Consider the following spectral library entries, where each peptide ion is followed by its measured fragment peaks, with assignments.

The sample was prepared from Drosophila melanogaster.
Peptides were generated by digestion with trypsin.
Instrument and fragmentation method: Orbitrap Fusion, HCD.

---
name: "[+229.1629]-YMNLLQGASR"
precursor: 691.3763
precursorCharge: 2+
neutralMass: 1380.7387
mz: [1224.62, 230.17, 751.40, 1226.63, 638.32, 1223.62, 989.52, 864.48, 393.23, 175.12, 407.20, 1152.58, 365.24, 858.48, 524.27, 723.41, 345.20, 631.35, 245.12, 682.87, 992.54, 376.28, 682.37, 158.09, 744.44, 390.21, 1049.56, 518.27, 518.23, 1207.59, 221.10, 1037.58, 1206.60, 188.16, 501.24, 373.18, 1209.60, 1036.58, 359.17, 272.14, 610.32, 248.18, 246.09, 841.45, 1120.60, 732.44, 496.28, 473.26, 262.15, 795.44, 836.49, 186.15, 273.21, 489.36, 525.29, 186.09, 316.16, 586.34, 176.16, 881.51, 617.42, 242.15, 614.33, 257.12]
RelativeIntensity: [100, 98, 84, 73, 73, 49, 46, 43, 40, 37, 29, 27, 26, 25, 24, 22, 21, 17, 17, 16, 16, 15, 15, 14, 14, 13, 12, 12, 10, 10, 10, 10, 10, 9, 9, 9, 8, 8, 8, 8, 8, 8, 8, 7, 6, 6, 6, 6, 6, 6, 6, 5, 5, 5, 5, 5, 5, 5, 5, 4, 4, 4, 4, 4]
ion: [null, "cleaved tag", "b4", null, "b3", null, "y9", "b5", "b1", "y1", null, null, "a1", "y8", "b2", "a4", null, "y6", "y2-NH3", "precursor-NH3^2+", "b6", null, "precursor-H2O^2+", "y1-NH3", "y7", "y4", "b7", "y5", null, null, null, null, null, null, "y5-NH3", "y4-NH3", null, null, "int MNL", null, "a3", null, "int MN", "y8-NH3", "b8", null, "a2", null, "y2", null, "a5", null, null, null, null, "int QG", "y3-NH3", null, null, null, null, "int LQ", "y6-NH3", "int QGA"]
Match confidence: 99%

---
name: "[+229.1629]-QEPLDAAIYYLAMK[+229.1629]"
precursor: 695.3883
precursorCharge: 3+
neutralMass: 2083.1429
mz: [954.51, 578.35, 507.32, 136.08, 376.27, 812.43, 487.27, 442.24, 1067.59, 691.44, 883.47, 406.72, 477.76, 230.17, 854.50, 326.17, 299.14, 1017.56, 1231.66, 249.16, 697.41, 1230.65, 327.13, 926.51, 349.21, 277.15, 358.23, 292.67, 584.32, 534.30, 1039.60, 440.22, 509.31, 397.21, 348.19, 459.28, 335.21, 157.13, 953.51, 679.40, 187.07, 397.71, 269.66, 210.15, 577.35, 669.41, 433.30, 744.47, 330.23, 258.11, 1203.66, 185.13, 743.46, 506.31, 1394.72, 326.20, 936.50]
RelativeIntensity: [100, 77, 59, 50, 46, 44, 38, 35, 34, 34, 32, 30, 19, 19, 18, 11, 11, 10, 9, 8, 8, 8, 7, 6, 6, 6, 6, 5, 5, 4, 3, 3, 3, 3, 2, 2, 2, 2, 2, 2, 2, 1, 1, 1, 1, 1, 1, 1, 1, 1, 1, 1, 1, 1, 1, 1, 1]
ion: ["b7", "y3", "y2", "imm Y", "y1", "b5", "b2", null, "b8", "y4", "b6", null, null, "cleaved tag", "y5", "int PLD", "int YY-CO", "y6", "b9 iso1", "int IY-CO", "b4", "b9", "int YY", "a7", null, "int IY", "b1", null, "b3", null, "a8", "int IYY", null, "int PLDA", "int AIY", "a2", null, "int AI-CO", null, "b4-H2O", "int DA", null, null, null, null, "a4", null, null, "a1", "int DAA", null, "int AI", null, null, null, null, "b7-H2O"]
Match confidence: 99%

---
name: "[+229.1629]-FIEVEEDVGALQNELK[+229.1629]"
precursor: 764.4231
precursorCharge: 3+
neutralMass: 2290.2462
mz: [1091.55, 376.28, 718.43, 619.37, 489.36, 732.45, 847.48, 230.17, 618.40, 860.50, 843.48, 490.32, 1248.64, 976.52, 377.24, 1247.64, 356.11, 1319.68, 242.15, 1073.54, 245.08, 374.12, 973.59, 1318.67, 1191.62, 600.39, 1190.61, 1101.65, 715.42, 227.07, 424.24, 842.49, 421.75, 241.08, 226.08, 259.09, 187.11, 871.47, 488.76, 690.44, 355.12, 591.37, 338.10, 243.11, 473.19, 244.09, 229.12, 546.28, 372.15, 272.12, 819.48, 349.24, 359.72, 462.33, 700.42, 1084.62, 215.10, 157.13, 743.41, 624.82, 354.14, 455.18, 1044.63, 826.45]
RelativeIntensity: [100, 78, 74, 72, 68, 67, 57, 33, 32, 31, 24, 21, 19, 19, 18, 17, 15, 14, 13, 13, 12, 12, 12, 11, 10, 10, 10, 10, 9, 8, 8, 8, 8, 7, 7, 7, 6, 6, 5, 5, 5, 5, 5, 5, 5, 5, 5, 4, 4, 4, 4, 4, 4, 4, 4, 4, 4, 3, 3, 3, 3, 3, 3, 3]
ion: ["b7", "y1", "b4", "b3", "y2", "y4", "b5", "cleaved tag", "y3", "y5", "y5-NH3", "b2", "b9 iso1", "b6", "b1", "b9", "int EED-H2O", "b10 iso1", "int LQ", "b7-H2O", "int ED", "int EED", "y6", "b10", "b8 iso1", "y3-H2O", "b8", "y8", "y4-NH3", "int ED-H2O", null, "y5-H2O", "y5-H2O^2+", "int EE-H2O", "int NE-H2O", "int EE", "int DV-CO", null, null, "a4", null, "a3", null, "int QN", "int VEED", "int NE", "int EV", null, "int QNE", "int DVG", "a5", "a1", null, "a2", "b4-H2O", "y8-NH3", "int DV", null, null, null, "int QNE-H2O", null, "y7", null]
Match confidence: 99%

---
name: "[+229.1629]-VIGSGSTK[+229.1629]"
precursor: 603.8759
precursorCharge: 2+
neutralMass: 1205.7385
mz: [230.17, 1051.62, 329.24, 878.51, 765.43, 1049.62, 301.24, 442.32, 1048.62, 376.28, 977.58, 621.38, 708.41, 499.34, 477.32, 586.38, 730.43, 564.35, 849.49, 414.33, 594.87, 643.40, 831.48, 1033.61, 581.86, 188.16, 723.39, 632.30, 176.16, 248.18, 572.36, 558.38, 1031.61, 186.15, 156.08, 173.15, 702.43, 860.50, 328.25, 747.42, 229.17, 610.31, 588.87, 721.39, 175.12, 803.48, 343.25, 608.30, 159.09, 1015.61, 813.47, 319.14, 367.23, 1030.61, 720.39, 571.82, 328.23, 229.19, 848.50, 787.45, 286.12, 246.16, 649.35, 896.51]
RelativeIntensity: [100, 72, 71, 69, 59, 49, 44, 30, 25, 23, 18, 16, 15, 12, 12, 10, 9, 8, 8, 7, 6, 6, 5, 5, 5, 4, 4, 4, 4, 4, 4, 4, 4, 4, 3, 3, 3, 3, 3, 3, 3, 3, 3, 3, 3, 2, 2, 2, 2, 2, 2, 2, 2, 2, 2, 2, 2, 2, 2, 2, 2, 1, 1, 1]
ion: ["cleaved tag", null, "b1", "y7", "y6", null, "a1", "b2", null, "y1", null, "y4", "y5", "b3", "y2", "b4", "b6", "y3", null, "a2", "precursor-H2O^2+", "b5", "b7", null, null, null, null, null, null, null, null, "a4", null, null, null, null, "a6", "y7-H2O", null, "y6-H2O", null, null, null, null, null, "a7", null, null, null, null, "b7-H2O", null, null, null, null, null, null, null, null, null, null, null, null, null]
Match confidence: 99%

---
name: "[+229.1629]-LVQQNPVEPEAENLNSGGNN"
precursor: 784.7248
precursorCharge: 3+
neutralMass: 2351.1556
mz: [812.48, 442.32, 570.38, 230.17, 698.44, 343.25, 376.27, 169.13, 227.10, 721.43, 720.43, 298.14, 406.74, 1137.65, 326.17, 670.44, 427.18, 197.13, 248.18, 719.43, 175.12, 315.26, 285.69, 338.13, 587.41, 384.23, 795.46, 541.22, 230.08, 226.08, 654.31, 524.20, 459.35, 767.46, 1008.60, 133.06, 228.13, 818.41, 243.11, 686.39, 409.17, 337.11, 455.27, 202.08, 199.11, 909.54, 626.31, 752.89, 247.10, 136.08, 398.23, 201.09, 244.09, 414.33, 715.47, 542.39, 316.12, 1109.65, 349.72, 416.13, 482.29, 980.61, 496.20, 315.13]
RelativeIntensity: [100, 50, 47, 46, 42, 31, 28, 22, 15, 15, 14, 13, 13, 13, 12, 11, 11, 11, 9, 9, 9, 9, 9, 8, 8, 8, 8, 8, 8, 8, 7, 7, 7, 7, 7, 7, 6, 6, 6, 6, 6, 6, 6, 5, 5, 5, 5, 5, 5, 5, 5, 5, 4, 4, 4, 4, 4, 4, 4, 4, 4, 4, 4, 4]
ion: ["b5", "b2", "b3", "cleaved tag", "b4", "b1", null, "int PV-CO", "int EP", null, null, "int PEA", null, "b8", "int PVE", "a4", "int EPEA", "int PV", null, null, null, "a1", null, null, null, null, "b5-NH3", "int PEAEN", "y2-NH3", "int EN-H2O", "int PEAENL", null, null, null, "b7", "y1", "int VQ", null, "int QN", null, null, null, null, "int NS", "int EP-CO", "b6", null, null, "y2", null, null, "int EA", "int EN", "a2", null, "a3", "int NSGG", "a8", null, null, null, "a7", null, "int AEN"]
Match confidence: 99%

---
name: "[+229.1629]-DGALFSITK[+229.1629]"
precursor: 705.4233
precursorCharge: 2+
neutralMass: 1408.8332
mz: [230.17, 376.27, 686.37, 473.25, 1252.71, 586.34, 820.44, 477.32, 677.44, 733.41, 824.51, 345.20, 489.36, 445.26, 1251.71, 248.18, 1065.65, 799.45, 558.34, 590.41, 402.22, 802.43, 175.12, 273.21, 937.59, 927.51, 933.52, 136.08, 188.16, 915.51, 626.42, 458.26, 641.40, 759.37, 688.33, 571.34, 701.40, 120.08, 696.42, 1180.68, 1034.57, 176.16, 792.44, 343.25, 905.53, 562.34, 463.31, 1234.70, 229.17, 186.15, 1052.58, 315.26, 544.31, 740.46, 344.21, 331.22, 588.32, 769.42, 173.15, 175.16, 242.15, 473.33, 247.20, 1037.46]
RelativeIntensity: [100, 64, 44, 39, 37, 36, 30, 30, 29, 27, 24, 23, 20, 18, 18, 14, 14, 13, 13, 13, 13, 11, 10, 10, 10, 10, 10, 10, 9, 9, 8, 8, 8, 8, 8, 8, 7, 7, 7, 7, 7, 6, 6, 6, 6, 5, 5, 5, 5, 5, 4, 4, 4, 4, 4, 4, 4, 4, 4, 4, 4, 4, 3, 3]
ion: ["cleaved tag", "y1", null, "b3", null, "b4", "b6", "y2", "y4", "b5", "y5", "b1", null, "a3", null, null, "y8", null, "a4", "y3", "b2", "b6-H2O", null, null, "y6", null, "b7", null, null, "b7-H2O", null, null, null, null, null, null, null, "imm F", "precursor-H2O^2+", null, "b8", null, "a6", null, "a7", null, null, null, null, null, null, null, null, null, null, null, null, null, null, null, "int GAL", null, null, null]
Match confidence: 99%